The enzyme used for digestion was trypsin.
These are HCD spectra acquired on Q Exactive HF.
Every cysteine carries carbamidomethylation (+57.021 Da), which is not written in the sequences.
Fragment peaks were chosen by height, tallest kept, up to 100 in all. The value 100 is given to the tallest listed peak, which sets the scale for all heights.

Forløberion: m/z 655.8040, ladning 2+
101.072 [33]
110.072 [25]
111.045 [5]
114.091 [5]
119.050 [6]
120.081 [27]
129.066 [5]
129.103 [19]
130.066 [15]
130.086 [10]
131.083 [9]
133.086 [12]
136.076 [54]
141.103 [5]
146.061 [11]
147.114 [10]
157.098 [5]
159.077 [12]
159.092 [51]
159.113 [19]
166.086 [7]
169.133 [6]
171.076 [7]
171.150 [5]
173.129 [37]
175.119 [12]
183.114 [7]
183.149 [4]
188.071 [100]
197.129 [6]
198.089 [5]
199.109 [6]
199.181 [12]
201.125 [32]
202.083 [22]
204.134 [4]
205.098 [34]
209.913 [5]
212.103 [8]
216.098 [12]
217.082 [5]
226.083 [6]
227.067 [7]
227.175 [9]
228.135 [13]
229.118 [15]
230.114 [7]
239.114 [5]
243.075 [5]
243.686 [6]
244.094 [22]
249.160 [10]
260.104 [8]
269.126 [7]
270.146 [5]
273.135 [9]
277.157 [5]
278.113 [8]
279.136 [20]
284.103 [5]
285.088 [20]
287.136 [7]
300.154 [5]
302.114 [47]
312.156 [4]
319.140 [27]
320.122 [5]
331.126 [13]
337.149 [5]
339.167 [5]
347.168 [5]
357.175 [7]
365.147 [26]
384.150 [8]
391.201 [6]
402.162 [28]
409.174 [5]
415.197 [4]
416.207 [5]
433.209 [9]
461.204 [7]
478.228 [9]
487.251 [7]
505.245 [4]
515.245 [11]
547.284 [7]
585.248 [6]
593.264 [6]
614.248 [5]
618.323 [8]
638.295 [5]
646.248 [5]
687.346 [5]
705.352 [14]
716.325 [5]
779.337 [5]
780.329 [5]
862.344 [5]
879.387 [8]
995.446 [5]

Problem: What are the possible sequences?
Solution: ASQDISNYLNW
Probability correct: 0.99

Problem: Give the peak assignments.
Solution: imm. Q at 101.072 | a2 at 131.083 | imm. Y at 136.076 | b2 at 159.077 | imm. W at 159.092 | y1 at 205.098 | b3-H2O at 269.126 | b3 at 287.136 | y2-NH3 at 302.114 | y2 at 319.140 | internal SQD at 331.126 | internal SNY at 365.147 | b4-H2O at 384.150 | internal NYL at 391.201 | b4 at 402.162 | y3-NH3 at 415.197 | internal ISNY at 478.228 | a5 at 487.251 | internal NYLN at 505.245 | b5 at 515.245 | b6-NH3 at 585.248 | b7 at 716.325 | y6-NH3 at 779.337 | b8 at 879.387